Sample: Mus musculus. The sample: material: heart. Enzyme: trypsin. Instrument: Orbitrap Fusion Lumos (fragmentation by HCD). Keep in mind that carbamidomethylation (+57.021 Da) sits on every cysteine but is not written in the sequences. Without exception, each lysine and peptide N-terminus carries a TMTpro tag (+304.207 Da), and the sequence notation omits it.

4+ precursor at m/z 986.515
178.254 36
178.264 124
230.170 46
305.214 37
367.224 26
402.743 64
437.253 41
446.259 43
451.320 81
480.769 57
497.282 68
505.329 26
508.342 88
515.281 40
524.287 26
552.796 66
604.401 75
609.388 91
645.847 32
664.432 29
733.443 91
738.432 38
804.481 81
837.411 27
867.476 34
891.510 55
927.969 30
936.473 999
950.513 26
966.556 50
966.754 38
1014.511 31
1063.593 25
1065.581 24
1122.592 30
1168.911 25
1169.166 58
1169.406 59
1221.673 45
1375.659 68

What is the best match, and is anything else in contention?
1. SLVEASSSGVSVLSLCEKGDAMIM(+15.99)EETGK	85%

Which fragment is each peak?
451.320,y1+
508.342,y2+
609.388,y3+
738.432,y4+
867.476,y5+
1014.511,y6+
505.329,b2+
604.401,b3+
733.443,b4+
804.481,b5+
891.510,b6+
1065.581,b8+
1122.592,b9+
1221.673,b10+
950.513,y6-CH4SO+
1063.593,y7-CH4SO+
305.214,tag ion

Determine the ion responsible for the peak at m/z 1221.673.
Assignment for m/z 1221.673: b10+, i.e. the first 10 residues (SLVEASSSGV), charge 1+.